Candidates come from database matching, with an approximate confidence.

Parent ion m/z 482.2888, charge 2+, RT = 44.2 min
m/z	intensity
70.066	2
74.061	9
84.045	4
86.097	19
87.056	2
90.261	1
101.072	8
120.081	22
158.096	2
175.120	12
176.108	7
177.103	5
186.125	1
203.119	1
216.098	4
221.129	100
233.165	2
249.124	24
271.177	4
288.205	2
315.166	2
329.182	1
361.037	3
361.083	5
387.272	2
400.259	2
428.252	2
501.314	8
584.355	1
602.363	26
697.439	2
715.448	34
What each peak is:
m/z 175.120: y1 +R
m/z 288.205: y2 +I
m/z 387.272: y3 +V
m/z 501.314: y4 +N
m/z 602.363: y5 +T
m/z 715.448: y6 +L
m/z 249.124: b2 +TF
m/z 271.177: y2-NH3
m/z 584.355: y5-H2O
m/z 697.439: y6-H2O
m/z 74.061: a1
m/z 221.129: a2
m/z 216.098: int TN
m/z 315.166: int TNV
m/z 329.182: int LTN
m/z 428.252: int LTNV
m/z 86.097: Imm-L/I
m/z 87.056: Imm-N
m/z 120.081: Imm-F
Putative peptide: TFLTNVIR, 99%
Calculated mass: 962.5549 Da
Precursor error: +8.4 ppm
Matched intensity: 86%
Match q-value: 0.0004
Protein's organism: Dictyostelium discoideum
Observed mass: 962.563 Da
Stretches of unproven order: T1-F2

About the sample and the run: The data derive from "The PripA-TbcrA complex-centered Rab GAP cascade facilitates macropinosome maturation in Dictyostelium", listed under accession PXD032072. Taxonomy: Dictyostelium discoideum. The study identifies the PripA-TbcrA complex acting as a Rab GAP cascade during macropinosome maturation in Dictyostelium. Proteins bound to PripA-GFP were pulled down with anti-GFP beads, separated by SDS-PAGE, and each lane was cut into three slices for LC-MS/MS. The proteins underwent trypsin digestion. The fragmentation method was HCD, and the measurements were made on Q Exactive.